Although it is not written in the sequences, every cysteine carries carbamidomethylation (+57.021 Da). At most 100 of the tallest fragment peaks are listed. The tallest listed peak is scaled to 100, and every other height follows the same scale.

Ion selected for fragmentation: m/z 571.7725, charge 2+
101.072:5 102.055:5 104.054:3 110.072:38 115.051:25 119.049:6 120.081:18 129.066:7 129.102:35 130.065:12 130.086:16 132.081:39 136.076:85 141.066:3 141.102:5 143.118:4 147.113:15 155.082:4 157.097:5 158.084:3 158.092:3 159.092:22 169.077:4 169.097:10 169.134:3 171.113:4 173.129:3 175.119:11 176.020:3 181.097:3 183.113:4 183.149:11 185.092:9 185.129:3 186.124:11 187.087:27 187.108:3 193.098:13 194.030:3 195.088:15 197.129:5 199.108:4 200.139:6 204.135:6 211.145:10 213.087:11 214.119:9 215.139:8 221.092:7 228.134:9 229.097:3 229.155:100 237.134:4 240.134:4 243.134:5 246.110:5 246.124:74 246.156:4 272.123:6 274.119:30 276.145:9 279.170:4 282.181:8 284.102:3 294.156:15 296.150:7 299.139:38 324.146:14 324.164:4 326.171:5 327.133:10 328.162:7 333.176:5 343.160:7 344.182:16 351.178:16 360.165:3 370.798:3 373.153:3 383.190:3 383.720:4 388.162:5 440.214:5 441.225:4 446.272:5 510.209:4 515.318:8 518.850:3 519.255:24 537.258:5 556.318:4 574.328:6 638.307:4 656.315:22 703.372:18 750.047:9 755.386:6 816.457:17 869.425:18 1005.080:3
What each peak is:
mz,ion
246.124,a2
110.072,imm(H)
129.102,y1-H2O
274.119,b2
519.255,y4
159.092,imm(W)
656.315,y5
869.425,y7
351.178,internal NVH
130.086,y1-NH3
147.113,y1
755.386,y6
388.162,b3
537.258,internal WNVH
102.055,imm(E)
333.176,y3
638.307,y5-H2O
510.209,internal HWGE
373.153,internal WGE
360.165,a3
Assignment: SWNVHWGEK
Probability correct: 90%
Could also be: SWNVHWEGK (confidence 5%)
The peaks leave doubt about the order of one residue pair.
Modified residues: none
Formula: C53H71N15O14
Theoretical neutral mass: 1141.5305 Da
Error: -0.0 ppm
Share of listed intensity explained: 30%
Backbone bonds with an ion: 6 of 8
Neutral mass: 1141.530 Da

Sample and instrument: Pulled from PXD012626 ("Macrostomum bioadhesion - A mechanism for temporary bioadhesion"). The biological source of the sample is Macrostomum lignano. Recorded for this sample: strain: DV1. The proteins had been digested by trypsin. Instrument = Q Exactive; fragmentation = HCD.